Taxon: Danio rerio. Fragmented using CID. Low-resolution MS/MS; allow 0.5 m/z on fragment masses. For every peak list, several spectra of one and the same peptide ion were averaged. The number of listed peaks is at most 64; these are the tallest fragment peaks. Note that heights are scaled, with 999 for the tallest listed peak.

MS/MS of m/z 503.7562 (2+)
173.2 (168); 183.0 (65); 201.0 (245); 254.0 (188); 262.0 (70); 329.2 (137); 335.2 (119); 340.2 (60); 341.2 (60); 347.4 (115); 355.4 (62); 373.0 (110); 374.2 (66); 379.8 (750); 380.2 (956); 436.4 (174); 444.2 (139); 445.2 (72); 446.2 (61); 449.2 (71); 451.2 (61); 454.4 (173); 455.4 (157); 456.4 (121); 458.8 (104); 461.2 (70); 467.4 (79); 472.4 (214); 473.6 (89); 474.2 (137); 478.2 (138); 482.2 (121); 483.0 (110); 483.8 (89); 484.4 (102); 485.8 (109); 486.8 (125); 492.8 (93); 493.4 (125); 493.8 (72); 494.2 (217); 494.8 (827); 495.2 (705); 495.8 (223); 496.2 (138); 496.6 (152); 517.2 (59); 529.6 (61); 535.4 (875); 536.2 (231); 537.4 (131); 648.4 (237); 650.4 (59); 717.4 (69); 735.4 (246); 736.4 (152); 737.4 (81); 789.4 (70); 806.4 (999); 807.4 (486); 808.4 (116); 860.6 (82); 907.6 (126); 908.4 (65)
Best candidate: VTASLGSEDK
Conf.: 99%
Monoisotopic mass: 1005.4979 Da; Explained intensity: 44%; Source protein: Protein LZIC (lzic, Q6DHH7); Position in protein: 167-176
Peak labels:
  173.2 a2
  183.0 b2-H2O
  201.0 b2
  262.0 y2
  341.2 b4-H2O
  454.4 b5-H2O or y9++
  461.2 y4-NH3
  472.4 b5
  478.2 y4
  494.8 precursor-H2O++
  517.2 y5-H2O
  535.4 y5
  648.4 y6
  735.4 y7
  736.4 y7 13C
  789.4 y8-NH3
  806.4 y8
  807.4 y8 13C
  860.6 b9
  907.6 y9
  908.4 y9 13C